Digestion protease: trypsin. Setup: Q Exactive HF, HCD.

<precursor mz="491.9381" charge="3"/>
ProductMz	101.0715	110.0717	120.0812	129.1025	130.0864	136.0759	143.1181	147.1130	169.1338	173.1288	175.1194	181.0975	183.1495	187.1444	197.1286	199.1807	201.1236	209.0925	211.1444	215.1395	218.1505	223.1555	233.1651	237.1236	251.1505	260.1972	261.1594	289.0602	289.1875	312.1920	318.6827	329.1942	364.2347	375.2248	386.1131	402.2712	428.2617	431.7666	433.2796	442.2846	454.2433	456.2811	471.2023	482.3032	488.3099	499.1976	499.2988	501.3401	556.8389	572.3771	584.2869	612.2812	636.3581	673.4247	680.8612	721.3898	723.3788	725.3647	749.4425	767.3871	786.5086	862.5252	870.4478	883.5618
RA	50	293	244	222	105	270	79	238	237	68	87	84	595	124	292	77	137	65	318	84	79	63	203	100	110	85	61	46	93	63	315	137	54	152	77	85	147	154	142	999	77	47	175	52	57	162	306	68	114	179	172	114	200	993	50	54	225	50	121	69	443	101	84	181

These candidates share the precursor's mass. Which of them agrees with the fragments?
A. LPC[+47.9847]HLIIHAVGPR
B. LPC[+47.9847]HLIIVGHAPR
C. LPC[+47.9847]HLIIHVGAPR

A - LPC[+47.9847]HLIIHAVGPR. Matched b and y ion counts: 17 for A, 14 for B and 15 for C.

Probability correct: 90%
Identified fragments: 175.1194: y1; 329.1942: y3; 428.2617: y4; 499.2988: y5; 636.3581: y6; 318.6827: y6^2+; 749.4425: y7; 375.2248: y7^2+; 862.5252: y8; 431.7666: y8^2+; 488.3099: y9^2+; 556.8389: y10^2+; 680.8612: y12^2+; 454.2433: y12^3+; 211.1444: b2; 499.1976: b4; 612.2812: b5; 725.3647: b6; 183.1495: a2; 471.2023: a4; 584.2869: a5; 364.2347: internal HLI; 386.1131: internal PC[+47.9847]H; 110.0717: imm. H